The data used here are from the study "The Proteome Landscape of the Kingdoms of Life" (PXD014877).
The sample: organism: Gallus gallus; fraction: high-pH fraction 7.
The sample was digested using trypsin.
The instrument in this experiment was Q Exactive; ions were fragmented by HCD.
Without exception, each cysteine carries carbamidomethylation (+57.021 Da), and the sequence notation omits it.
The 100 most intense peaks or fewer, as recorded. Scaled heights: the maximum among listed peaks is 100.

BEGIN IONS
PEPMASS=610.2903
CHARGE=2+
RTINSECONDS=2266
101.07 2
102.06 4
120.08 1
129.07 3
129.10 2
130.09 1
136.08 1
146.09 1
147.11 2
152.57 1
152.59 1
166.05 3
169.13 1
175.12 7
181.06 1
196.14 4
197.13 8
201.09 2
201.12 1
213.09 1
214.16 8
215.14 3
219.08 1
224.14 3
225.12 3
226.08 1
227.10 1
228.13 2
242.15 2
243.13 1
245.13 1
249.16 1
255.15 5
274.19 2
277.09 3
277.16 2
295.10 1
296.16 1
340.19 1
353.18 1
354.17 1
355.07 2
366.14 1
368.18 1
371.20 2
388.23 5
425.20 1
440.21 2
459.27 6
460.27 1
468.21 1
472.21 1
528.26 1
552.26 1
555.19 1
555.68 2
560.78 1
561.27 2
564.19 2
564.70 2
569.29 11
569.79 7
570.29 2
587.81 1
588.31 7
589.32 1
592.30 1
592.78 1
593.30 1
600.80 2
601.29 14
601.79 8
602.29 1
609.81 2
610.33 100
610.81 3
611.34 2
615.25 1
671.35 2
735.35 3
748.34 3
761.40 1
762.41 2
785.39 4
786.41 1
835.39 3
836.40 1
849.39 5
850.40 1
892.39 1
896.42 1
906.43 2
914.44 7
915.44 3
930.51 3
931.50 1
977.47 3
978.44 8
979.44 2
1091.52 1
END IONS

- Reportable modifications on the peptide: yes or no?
  Yes, record oxidation on M5.

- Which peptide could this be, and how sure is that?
    QLENM[+15.9949]EANVR [99%]

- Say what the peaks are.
  601.29,p-H2O++
601.79,p-H2O++ 13C
978.44,y8
214.16,a2
914.44,y8-CH4SO
175.12,y1
588.31,y5
459.27,y4
849.39,y7
388.23,y3
785.39,y7-CH4SO
102.06,immonium E
224.14,b2-H2O
735.35,y6
225.12,b2-NH3
915.44,y8-CH4SO 13C
101.07,a1
274.19,y2
671.35,y6-CH4SO
242.15,b2
979.44,y8 13C
371.20,b3
354.17,b3-NH3
615.25,b5-NH3
460.27,y4 13C
425.20,y7++
850.40,y7 13C
589.32,y5 13C
1091.52,y9
353.18,b3-H2O
602.29,p-H2O++ 13C2
468.21,b4-NH3

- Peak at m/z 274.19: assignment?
  What appears at m/z 274.19 is y2, namely the last 2 residues (VR), charge 1+.

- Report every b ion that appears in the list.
  b2 and b3.